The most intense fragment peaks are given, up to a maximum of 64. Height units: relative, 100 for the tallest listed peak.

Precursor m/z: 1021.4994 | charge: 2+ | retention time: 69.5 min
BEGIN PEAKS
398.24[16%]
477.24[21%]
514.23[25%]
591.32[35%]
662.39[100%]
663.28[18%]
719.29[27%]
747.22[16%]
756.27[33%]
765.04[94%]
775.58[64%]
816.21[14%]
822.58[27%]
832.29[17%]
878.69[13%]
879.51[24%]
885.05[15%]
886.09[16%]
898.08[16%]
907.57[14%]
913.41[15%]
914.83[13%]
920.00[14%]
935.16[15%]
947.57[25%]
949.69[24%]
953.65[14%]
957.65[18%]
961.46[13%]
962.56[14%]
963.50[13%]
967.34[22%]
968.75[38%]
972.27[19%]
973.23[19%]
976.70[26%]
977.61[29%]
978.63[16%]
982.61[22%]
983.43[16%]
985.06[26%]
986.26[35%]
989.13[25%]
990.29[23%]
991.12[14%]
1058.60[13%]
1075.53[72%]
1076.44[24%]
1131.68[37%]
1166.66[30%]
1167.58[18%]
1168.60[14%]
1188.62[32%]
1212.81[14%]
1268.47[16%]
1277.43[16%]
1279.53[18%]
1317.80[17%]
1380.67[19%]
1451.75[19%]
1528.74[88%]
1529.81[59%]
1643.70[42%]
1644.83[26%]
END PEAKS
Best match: VWLDPNEINE(+57.02)IANTNSR (leaning)
Neutral mass: 2040.984 Da
Ion assignments: 477.24: y4; 591.32: y5 +N; 662.39: y6 +A; 775.58: y7 +I; 961.46: y8 +E(+57.02); 1075.53: y9 +N; 1188.62: y10 +I; 1317.80: y11 +E; 1528.74: y13 +PN; 765.04: y13²⁺; 1643.70: y14 +D; 822.58: y14²⁺; 972.27: y16²⁺ +WL; 514.23: b4; 1380.67: b11; 1451.75: b12 +A; 663.28: y6 iso1; 1076.44: y9 iso1; 1529.81: y13 iso1; 1644.83: y14 iso1

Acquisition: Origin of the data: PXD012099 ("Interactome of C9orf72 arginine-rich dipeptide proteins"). Organism(s): Drosophila melanogaster. The study identifies in vivo interaction partners of the toxic C9orf72 arginine-rich dipeptide repeat proteins (polyGR, polyPR) in adult Drosophila neurons. Tagged dipeptide proteins were expressed in adult neurons and purified by tandem affinity purification for LC-MS/MS, with polyGA as negative control and three independent replicates. The sample: material: brain (adult neurons); genotype: elavGS-driven polyPR (90-100 repeats) with GSTAP tag; treatment: bait: polyPR; extract: tandem affinity purification (GSTAP). The protease here was trypsin. Acquisition: CID on LTQ Orbitrap Velos. Fragment masses are of low resolution, good to about 0.5 m/z.